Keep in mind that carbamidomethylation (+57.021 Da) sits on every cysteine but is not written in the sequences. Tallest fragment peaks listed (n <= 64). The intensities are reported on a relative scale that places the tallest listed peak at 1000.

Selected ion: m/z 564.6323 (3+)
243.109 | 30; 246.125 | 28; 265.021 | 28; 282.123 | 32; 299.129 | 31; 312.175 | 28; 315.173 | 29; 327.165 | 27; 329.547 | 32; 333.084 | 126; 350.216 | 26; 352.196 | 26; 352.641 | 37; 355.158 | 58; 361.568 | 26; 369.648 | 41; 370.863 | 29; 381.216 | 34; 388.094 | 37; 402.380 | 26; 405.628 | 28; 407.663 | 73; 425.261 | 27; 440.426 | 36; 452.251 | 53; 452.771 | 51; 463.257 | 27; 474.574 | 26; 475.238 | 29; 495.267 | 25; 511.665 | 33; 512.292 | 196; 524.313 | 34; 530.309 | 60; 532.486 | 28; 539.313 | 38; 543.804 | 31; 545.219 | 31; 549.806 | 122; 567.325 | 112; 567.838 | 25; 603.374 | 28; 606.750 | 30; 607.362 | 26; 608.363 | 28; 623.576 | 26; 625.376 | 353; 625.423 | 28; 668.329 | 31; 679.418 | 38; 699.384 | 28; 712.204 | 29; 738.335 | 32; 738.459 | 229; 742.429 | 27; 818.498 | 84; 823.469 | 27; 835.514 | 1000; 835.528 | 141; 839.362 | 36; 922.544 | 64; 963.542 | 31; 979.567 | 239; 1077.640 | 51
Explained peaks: 312.175 y2 | 425.261 y3 | 512.292 y4 | 625.376 y5 | 738.459 y6 | 835.514 y7 | 922.544 y8 | 979.567 y9 | 567.325 y11²⁺ | 333.084 b3 | 495.267 y4-NH3 | 607.362 y5-H2O | 452.771 y8-H2O²⁺ | 839.362 b9-H2O | 452.251 internal PGSPI
Potential peptides:
1. GDCILGPGSPILSLHR - confident, 99%
PTMs: only the fixed ones; Formula: C73H122N22O22S; Share of listed intensity explained: 58%; Observed mass: 1690.875 Da

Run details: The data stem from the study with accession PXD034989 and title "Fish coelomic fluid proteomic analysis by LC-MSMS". Enzyme used for proteolysis: trypsin. MS used: timsTOF Pro.